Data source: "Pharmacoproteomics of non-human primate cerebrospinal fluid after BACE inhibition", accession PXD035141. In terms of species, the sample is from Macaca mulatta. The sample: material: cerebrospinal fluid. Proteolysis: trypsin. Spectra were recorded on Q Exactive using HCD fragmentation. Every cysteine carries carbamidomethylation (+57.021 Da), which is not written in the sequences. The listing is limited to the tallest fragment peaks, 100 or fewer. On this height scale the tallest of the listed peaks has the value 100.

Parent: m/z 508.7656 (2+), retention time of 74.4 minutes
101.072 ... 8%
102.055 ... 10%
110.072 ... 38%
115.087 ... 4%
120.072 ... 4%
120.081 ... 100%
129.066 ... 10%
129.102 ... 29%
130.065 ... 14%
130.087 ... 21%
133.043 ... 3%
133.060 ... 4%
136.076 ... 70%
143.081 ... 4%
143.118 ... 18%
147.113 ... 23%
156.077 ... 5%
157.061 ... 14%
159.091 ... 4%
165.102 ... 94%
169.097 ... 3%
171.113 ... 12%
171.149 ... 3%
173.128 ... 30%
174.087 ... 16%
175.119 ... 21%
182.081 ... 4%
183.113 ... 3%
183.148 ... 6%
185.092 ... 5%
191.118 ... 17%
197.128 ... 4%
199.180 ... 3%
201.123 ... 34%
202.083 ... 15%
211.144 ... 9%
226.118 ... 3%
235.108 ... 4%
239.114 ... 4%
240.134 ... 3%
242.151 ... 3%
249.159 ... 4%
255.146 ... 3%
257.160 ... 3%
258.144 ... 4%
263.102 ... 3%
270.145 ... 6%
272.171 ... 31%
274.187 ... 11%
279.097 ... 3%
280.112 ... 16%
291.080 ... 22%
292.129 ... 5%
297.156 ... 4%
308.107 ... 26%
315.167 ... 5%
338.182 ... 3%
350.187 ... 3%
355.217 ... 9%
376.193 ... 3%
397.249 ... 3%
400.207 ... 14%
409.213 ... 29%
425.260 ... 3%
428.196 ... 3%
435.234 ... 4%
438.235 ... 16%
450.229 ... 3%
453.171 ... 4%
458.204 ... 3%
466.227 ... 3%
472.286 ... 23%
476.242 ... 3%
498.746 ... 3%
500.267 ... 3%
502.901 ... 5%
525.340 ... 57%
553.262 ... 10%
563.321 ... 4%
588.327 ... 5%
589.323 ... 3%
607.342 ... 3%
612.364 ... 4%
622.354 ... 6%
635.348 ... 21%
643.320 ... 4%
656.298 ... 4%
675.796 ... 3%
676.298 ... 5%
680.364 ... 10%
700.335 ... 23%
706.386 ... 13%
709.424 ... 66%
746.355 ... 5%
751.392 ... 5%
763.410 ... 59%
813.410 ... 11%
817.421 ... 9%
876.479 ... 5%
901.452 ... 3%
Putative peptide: FCPSPPALK
How sure: 95%
Modified residues: only the fixed ones | Chemical formula: C47H73N11O12S | Theoretical neutral mass: 1015.5161 Da | Matched intensity: 28% | Cleavages seen: 5 of 8 | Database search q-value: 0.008 | Observed mass: 1015.517 Da | Order not fixed by the main ion series: P5-L8
Fragment matches:
120.081: Imm-F
129.102: y1-H2O
130.087: y1-NH3
133.043: Imm-C(cam)
147.113: y1
280.112: a2
308.107: b2
355.217: y7(2+)
435.234: y8(2+)
525.340: y5
563.321: int. PSPPAL
612.364: y6
709.424: y7
Likely also present: NSLFDYQK, charge 2, m/z 507.75; its peaks: b2 202.083, b3 315.167, y3 438.235, y4 553.262, y5 700.335, y6 813.410